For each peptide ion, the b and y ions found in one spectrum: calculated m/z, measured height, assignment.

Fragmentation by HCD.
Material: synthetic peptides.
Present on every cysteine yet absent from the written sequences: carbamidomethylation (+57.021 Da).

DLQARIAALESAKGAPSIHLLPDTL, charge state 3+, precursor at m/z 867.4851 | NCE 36
mz:132.102 ab:4 y1, mz:229.118 ab:5 b2, mz:233.150 ab:28 y2, mz:348.177 ab:5 y3, mz:357.177 ab:6 b3
mz:384.722 ab:3 b7^2+, mz:420.240 ab:7 b8^2+, mz:428.214 ab:9 b4, mz:445.229 ab:100 y4, mz:476.782 ab:6 b9^2+
mz:541.304 ab:5 b10^2+, mz:558.313 ab:22 y5, mz:584.315 ab:9 b5, mz:584.820 ab:2 b11^2+, mz:681.393 ab:2 y13^2+
mz:697.399 ab:6 b6, mz:712.896 ab:23 b14^2+, mz:748.415 ab:26 b15^2+, mz:760.428 ab:2 y15^2+, mz:768.436 ab:17 b7
mz:808.456 ab:7 y7, mz:839.473 ab:38 b8, mz:840.457 ab:27 b17^2+, mz:896.999 ab:56 b18^2+, mz:952.557 ab:33 b9
mz:965.529 ab:30 b19^2+, mz:1008.572 ab:20 y9, mz:1009.070 ab:8 y20^2+, mz:1022.071 ab:36 b20^2+, mz:1078.613 ab:39 b21^2+
mz:1081.600 ab:27 b10, mz:1105.625 ab:7 y10, mz:1168.632 ab:9 b11, mz:1176.662 ab:2 y11, mz:1233.684 ab:5 y12
mz:1239.669 ab:21 b12, mz:1367.764 ab:2 b13, mz:1495.823 ab:2 b15

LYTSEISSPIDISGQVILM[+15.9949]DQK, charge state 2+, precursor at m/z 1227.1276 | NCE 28
mz:147.113 ab:5 y1, mz:275.171 ab:25 y2, mz:277.155 ab:48 b2, mz:378.202 ab:32 b3, mz:390.198 ab:44 y3
mz:465.234 ab:7 b4, mz:537.234 ab:71 y4, mz:594.277 ab:66 b5, mz:650.318 ab:100 y5, mz:707.361 ab:34 b6
mz:763.402 ab:70 y6, mz:794.393 ab:9 b7, mz:862.470 ab:28 y7, mz:881.425 ab:11 b8, mz:990.529 ab:12 y8
mz:995.014 ab:8 y18^2+, mz:1038.530 ab:8 y19^2+, mz:1047.550 ab:32 y9, mz:1134.582 ab:85 y10, mz:1247.666 ab:33 y11
mz:1362.693 ab:39 y12, mz:1572.830 ab:87 y14, mz:1746.894 ab:12 y16

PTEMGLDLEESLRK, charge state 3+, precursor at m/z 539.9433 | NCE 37
mz:147.113 ab:49 y1, mz:199.108 ab:20 b2, mz:303.214 ab:8 y2, mz:328.150 ab:30 b3, mz:416.298 ab:7 y3
mz:437.753 ab:7 y7^2+, mz:459.191 ab:6 b4, mz:503.330 ab:62 y4, mz:516.212 ab:18 b5, mz:580.320 ab:15 y10^2+
mz:629.296 ab:8 b6, mz:632.373 ab:95 y5, mz:761.415 ab:100 y6, mz:874.499 ab:40 y7, mz:989.526 ab:47 y8
mz:1159.632 ab:29 y10, mz:1290.672 ab:9 y11

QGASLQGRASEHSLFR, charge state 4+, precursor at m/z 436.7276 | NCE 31
mz:175.119 ab:23 y1, mz:322.187 ab:17 y2, mz:330.185 ab:20 y5^2+, mz:387.204 ab:11 y10^3+, mz:429.890 ab:25 y11^3+
mz:435.271 ab:28 y3, mz:467.585 ab:38 y12^3+, mz:496.595 ab:45 y13^3+, mz:520.274 ab:27 y14^3+, mz:522.303 ab:100 y4
mz:539.281 ab:3 y15^3+, mz:580.302 ab:42 y10^2+, mz:644.331 ab:78 y11^2+, mz:659.362 ab:9 y5, mz:700.873 ab:14 y12^2+
mz:744.389 ab:24 y13^2+

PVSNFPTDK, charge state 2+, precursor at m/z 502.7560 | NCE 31
mz:147.113 ab:6 y1, mz:197.128 ab:26 b2, mz:262.140 ab:6 y2, mz:284.160 ab:5 b3, mz:363.187 ab:3 y3
mz:398.203 ab:4 b4, mz:460.240 ab:37 y4, mz:545.272 ab:6 b5, mz:607.309 ab:10 y5, mz:642.325 ab:1 b6
mz:721.352 ab:7 y6, mz:743.372 ab:1 b7, mz:808.384 ab:100 y7, mz:858.399 ab:2 b8, mz:907.452 ab:33 y8

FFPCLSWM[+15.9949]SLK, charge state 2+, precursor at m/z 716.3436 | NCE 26
mz:147.113 ab:2 y1, mz:295.144 ab:5 b2, mz:494.264 ab:2 y4, mz:569.275 ab:100 y9^2+, mz:642.809 ab:3 y10^2+
mz:767.376 ab:5 y6, mz:880.460 ab:5 y7, mz:1040.490 ab:2 y8, mz:1137.543 ab:21 y9, mz:1285.574 ab:2 b10

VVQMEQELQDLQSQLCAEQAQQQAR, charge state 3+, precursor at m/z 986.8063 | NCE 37
mz:175.119 ab:73 y1, mz:199.144 ab:27 b2, mz:246.156 ab:34 y2, mz:327.203 ab:60 b3, mz:374.215 ab:21 y3
mz:458.243 ab:14 b4, mz:502.273 ab:35 y4, mz:630.332 ab:46 y5, mz:701.369 ab:78 y6, mz:829.427 ab:58 y7
mz:844.387 ab:32 b7, mz:957.471 ab:17 b8, mz:958.470 ab:61 y8, mz:1029.507 ab:75 y9, mz:1189.538 ab:100 y10
mz:1302.622 ab:46 y11, mz:1517.713 ab:23 y13

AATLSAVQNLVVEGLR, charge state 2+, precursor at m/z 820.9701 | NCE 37
mz:143.081 ab:22 b2, mz:175.119 ab:66 y1, mz:244.129 ab:49 b3, mz:345.224 ab:57 y3, mz:474.267 ab:27 y4
mz:573.336 ab:34 y5, mz:672.404 ab:32 y6, mz:785.488 ab:14 y7, mz:899.531 ab:57 y8, mz:1027.589 ab:100 y9
mz:1126.658 ab:71 y10, mz:1197.695 ab:41 y11, mz:1284.727 ab:66 y12